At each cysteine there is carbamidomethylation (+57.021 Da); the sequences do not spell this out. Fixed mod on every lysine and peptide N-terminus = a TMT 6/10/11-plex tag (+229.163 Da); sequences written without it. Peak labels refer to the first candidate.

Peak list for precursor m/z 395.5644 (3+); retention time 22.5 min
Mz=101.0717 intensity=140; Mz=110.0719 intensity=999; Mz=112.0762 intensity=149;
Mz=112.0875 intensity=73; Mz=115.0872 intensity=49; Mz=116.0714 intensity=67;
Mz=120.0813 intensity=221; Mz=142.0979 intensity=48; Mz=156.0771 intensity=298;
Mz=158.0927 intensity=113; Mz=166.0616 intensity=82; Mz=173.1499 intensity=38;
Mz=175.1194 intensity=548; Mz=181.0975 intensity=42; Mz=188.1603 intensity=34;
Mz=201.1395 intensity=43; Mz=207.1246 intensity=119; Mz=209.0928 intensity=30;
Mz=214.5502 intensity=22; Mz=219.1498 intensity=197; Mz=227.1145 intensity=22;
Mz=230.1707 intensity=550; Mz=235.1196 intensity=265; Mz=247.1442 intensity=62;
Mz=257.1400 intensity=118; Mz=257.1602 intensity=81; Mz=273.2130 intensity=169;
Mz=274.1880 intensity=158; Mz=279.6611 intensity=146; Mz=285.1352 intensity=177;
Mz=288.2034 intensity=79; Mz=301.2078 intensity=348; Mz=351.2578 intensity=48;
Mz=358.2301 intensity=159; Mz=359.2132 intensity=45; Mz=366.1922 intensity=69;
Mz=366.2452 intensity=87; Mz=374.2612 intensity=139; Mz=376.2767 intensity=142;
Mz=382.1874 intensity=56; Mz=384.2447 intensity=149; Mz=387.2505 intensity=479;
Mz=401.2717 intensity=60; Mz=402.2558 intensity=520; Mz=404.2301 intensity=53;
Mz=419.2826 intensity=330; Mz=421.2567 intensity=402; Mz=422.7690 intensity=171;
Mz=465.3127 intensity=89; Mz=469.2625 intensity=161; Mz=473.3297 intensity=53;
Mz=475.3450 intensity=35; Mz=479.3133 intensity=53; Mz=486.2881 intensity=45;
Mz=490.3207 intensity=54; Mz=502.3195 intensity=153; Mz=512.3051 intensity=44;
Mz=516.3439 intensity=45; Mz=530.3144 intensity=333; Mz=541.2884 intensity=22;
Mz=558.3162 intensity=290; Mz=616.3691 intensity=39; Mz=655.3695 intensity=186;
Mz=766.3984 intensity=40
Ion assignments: 175.1194 -> y_1 +R, 274.1880 -> y_2 +V, 421.2567 -> y_3 +F, 558.3162 -> y_4 +H, 279.6611 -> y_4++, 655.3695 -> y_5 +P, 301.2078 -> b_1 +A, 402.2558 -> b_2 +T, 530.3144 -> b_3 +Q, 158.0927 -> y_1-NH3, 257.1602 -> y_2-NH3, 404.2301 -> y_3-NH3, 541.2884 -> y_4-NH3, 766.3984 -> y_6-NH3, 384.2447 -> b_2-H2O, 512.3051 -> b_3-H2O, 273.2130 -> a_1, 374.2612 -> a_2, 502.3195 -> a_3, 207.1246 -> internal-PH-CO, 219.1498 -> internal-FV-CO, 235.1196 -> internal-PH, 247.1442 -> internal-FV, 257.1400 -> internal-HF-CO, 285.1352 -> internal-HF, 382.1874 -> internal-PHF, 101.0717 -> Imm-Q, 110.0719 -> Imm-H, 112.0875 -> Imm-R-NH3, 120.0813 -> Imm-F, 230.1707 -> tag ion
Candidate: ATQPHFVR
Confidence: 99%
Other possibilities: none
Modified residues: only the fixed ones
Theoretical neutral mass: 1183.6665 Da
Error: +4.1 ppm
Share of listed intensity explained: 68%
Protein's organism: Mus musculus
Measured neutral mass: 1183.671 Da
Residues the ladder does not order: none

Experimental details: In terms of species, the sample is from Mus musculus. Experimental condition: material: skeletal muscle. Protein digestion was performed with trypsin. The instrument was Q Exactive HF.